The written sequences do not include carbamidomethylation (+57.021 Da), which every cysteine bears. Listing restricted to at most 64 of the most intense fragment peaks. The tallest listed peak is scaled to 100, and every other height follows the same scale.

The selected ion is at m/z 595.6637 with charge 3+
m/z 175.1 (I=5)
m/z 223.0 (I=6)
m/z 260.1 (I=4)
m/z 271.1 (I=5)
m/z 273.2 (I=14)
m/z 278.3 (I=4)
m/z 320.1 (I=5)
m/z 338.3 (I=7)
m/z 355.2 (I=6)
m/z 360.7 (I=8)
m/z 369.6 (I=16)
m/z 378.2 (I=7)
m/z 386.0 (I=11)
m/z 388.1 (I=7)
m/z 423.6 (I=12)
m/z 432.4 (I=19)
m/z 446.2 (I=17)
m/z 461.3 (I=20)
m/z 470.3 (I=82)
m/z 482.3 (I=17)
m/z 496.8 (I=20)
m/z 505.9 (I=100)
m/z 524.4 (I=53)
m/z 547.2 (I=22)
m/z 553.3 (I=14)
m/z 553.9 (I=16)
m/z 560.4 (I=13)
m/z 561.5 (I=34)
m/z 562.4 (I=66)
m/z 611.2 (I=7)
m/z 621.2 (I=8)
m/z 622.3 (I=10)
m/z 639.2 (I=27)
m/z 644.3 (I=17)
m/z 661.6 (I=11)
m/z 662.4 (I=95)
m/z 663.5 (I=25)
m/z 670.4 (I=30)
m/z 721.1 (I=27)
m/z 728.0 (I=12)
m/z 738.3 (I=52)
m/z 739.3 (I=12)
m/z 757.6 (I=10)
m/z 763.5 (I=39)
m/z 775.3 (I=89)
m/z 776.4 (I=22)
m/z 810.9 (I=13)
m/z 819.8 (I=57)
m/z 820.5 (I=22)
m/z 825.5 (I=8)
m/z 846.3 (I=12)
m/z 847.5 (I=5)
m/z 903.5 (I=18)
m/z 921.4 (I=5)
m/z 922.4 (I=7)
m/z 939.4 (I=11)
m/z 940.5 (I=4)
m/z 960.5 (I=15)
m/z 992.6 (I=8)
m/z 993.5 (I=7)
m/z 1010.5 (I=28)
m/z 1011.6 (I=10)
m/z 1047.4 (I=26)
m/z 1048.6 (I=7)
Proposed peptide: QIIVNAVSGGAIDTDALK, 0.99
Formula: C77H133N21O27
Error: +0.7 ppm
Explained intensity: 79%
Backbone bonds with an ion: 13 of 17
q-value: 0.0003
Species: Bacillus subtilis
Precursor neutral mass: 1783.969 Da
Order taken from the database: Q1-I3, V4-A6
Peak annotations: y(2) +LK = 260.1, y(4) +DA = 446.2, y(5) +T = 547.2, y(6) +D = 662.4, y(7) +I = 775.3, y(7)²⁺ = 388.1, y(8) +A = 846.3, y(8)²⁺ = 423.6, y(9) +G = 903.5, y(10) +G = 960.5, y(11) +S = 1047.4, y(11)²⁺ = 524.4, b(3) +QII = 355.2, b(6) +VNA = 639.2, b(7) +V = 738.3, b(8) +S = 825.5, b(10) +GG = 939.4, b(10)²⁺ = 470.3, b(11) +A = 1010.5, b(11)²⁺ = 505.9, b(12)²⁺ +I = 562.4, b(14)²⁺ +DT = 670.4, b(15)²⁺ +D = 728.0, b(16)²⁺ +A = 763.5, b(17)²⁺ +L = 819.8, y(6)-H2O = 644.3, b(6)-NH3 = 622.3, b(10)-H2O = 921.4, b(10)-NH3 = 922.4, b(10)-H2O²⁺ = 461.3, b(11)-H2O²⁺ = 496.8, b(12)-H2O²⁺ = 553.3, b(17)-H2O²⁺ = 810.9, y(6) isotope = 663.5, b(7) isotope = 739.3, y(7) isotope = 776.4, y(8) isotope = 847.5, b(10) isotope = 940.5, b(11) isotope = 1011.6

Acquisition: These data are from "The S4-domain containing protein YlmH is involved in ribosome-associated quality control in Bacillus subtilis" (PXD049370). The material is from Bacillus subtilis subsp. subtilis str. 168. Recorded for this sample: strain: 168; material: cells; medium: LB; extract: anti-FLAG affinity pull-down, in-gel tryptic digest. Peptides were produced with trypsin as the protease. MS instrument: Q Exactive Plus. Expect fragment mass errors of up to 0.5 m/z.